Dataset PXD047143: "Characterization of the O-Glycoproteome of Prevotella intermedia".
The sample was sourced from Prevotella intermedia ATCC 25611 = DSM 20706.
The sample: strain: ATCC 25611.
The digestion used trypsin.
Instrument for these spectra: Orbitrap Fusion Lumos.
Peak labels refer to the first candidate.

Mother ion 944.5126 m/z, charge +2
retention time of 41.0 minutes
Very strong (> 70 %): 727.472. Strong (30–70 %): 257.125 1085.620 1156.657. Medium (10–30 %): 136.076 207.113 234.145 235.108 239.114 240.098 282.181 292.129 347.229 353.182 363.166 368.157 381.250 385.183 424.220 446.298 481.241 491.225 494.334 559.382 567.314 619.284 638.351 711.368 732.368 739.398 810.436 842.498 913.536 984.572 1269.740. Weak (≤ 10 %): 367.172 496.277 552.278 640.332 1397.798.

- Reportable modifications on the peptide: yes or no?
  No, none to report.

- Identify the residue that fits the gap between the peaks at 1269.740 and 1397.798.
  The spacing comes out at 128.058. That corresponds to glutamine (Q), residue mass 128.059.

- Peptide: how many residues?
  18 residues.

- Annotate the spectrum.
  136.076 immonium Y, 207.113 a2, 234.145 y2, 235.108 b2, 257.125 int(QQ), 282.181 int(PAL), 292.129 int(YQ), 347.229 y3, 363.166 b3, 381.250 int(PALV), 385.183 int(QQQ), 446.298 y4, 491.225 b4, 494.334 int(PALVI), 559.382 y5, 619.284 b5, 727.472 y7, 732.368 b6, 842.498 y8, 913.536 y9, 984.572 y10, 1085.620 y11, 1156.657 y12, 1269.740 y13, 1397.798 y14

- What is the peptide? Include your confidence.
  AYQQQLATAADPALVISK [confident]

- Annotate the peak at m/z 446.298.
  The peak at m/z 446.298 is the ion y4, which here means the last 4 residues (VISK), charge 1+.

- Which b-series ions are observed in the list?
  b2, b3, b4, b5 and b6.

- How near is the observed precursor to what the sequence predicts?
  m/z (calc) = 944.5124; error = +0.2 ppm.

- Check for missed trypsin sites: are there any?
  No, none.